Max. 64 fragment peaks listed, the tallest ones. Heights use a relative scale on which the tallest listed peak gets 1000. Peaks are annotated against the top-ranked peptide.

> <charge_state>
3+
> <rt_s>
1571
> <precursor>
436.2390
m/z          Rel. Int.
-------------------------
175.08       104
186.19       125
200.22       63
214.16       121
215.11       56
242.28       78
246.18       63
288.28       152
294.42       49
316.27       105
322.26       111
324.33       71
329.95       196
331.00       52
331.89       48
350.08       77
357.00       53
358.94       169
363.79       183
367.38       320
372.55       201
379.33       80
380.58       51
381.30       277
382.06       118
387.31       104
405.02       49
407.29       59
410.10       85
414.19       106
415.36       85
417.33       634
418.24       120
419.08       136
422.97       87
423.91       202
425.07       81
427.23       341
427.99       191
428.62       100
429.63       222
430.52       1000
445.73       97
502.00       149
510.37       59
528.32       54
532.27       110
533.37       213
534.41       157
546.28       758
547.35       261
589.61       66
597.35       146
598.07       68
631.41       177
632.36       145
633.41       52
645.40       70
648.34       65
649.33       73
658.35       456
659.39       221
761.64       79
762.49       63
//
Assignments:
- y1, 175.08
- y2, 288.28
- y3, 417.33
- y4, 546.28
- y8(2+), 533.37
- y9(2+), 597.35
- b2, 242.28
- b5, 648.34
- b6(2+), 381.30
- b7(2+), 445.73
- b8(2+), 510.37
- y4-H2O, 528.32
- a2, 214.16
- y6(2+) or b3-H2O, 387.31
- prec-H2O(3+), 430.52
- y3+i, 418.24
- y4+i, 547.35
Candidate sequences:
1. IKYENLEELR (prob. 0.99)
Theoretical neutral mass: 1305.6929 Da; Mass error: +1.8 ppm; Backbone bonds with an ion: 7 of 9; Neutral mass: 1305.695 Da

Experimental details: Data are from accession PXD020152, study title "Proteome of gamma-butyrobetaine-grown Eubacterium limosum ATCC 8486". The sample derives from Eubacterium limosum. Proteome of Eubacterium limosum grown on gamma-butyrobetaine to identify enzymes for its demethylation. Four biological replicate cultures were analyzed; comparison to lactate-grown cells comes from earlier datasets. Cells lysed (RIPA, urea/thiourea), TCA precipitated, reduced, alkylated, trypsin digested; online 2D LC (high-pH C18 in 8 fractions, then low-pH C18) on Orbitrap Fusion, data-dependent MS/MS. Experimental condition: strain: ATCC 8486; genome: CP019962.1; material: cells; treatment: gamma-butyrobetaine as growth substrate; dose: 50 mM; medium: defined anaerobic low salt medium. Digestion: trypsin. The instrument in this experiment was Orbitrap Fusion. Fragment tolerance: 0.5 m/z.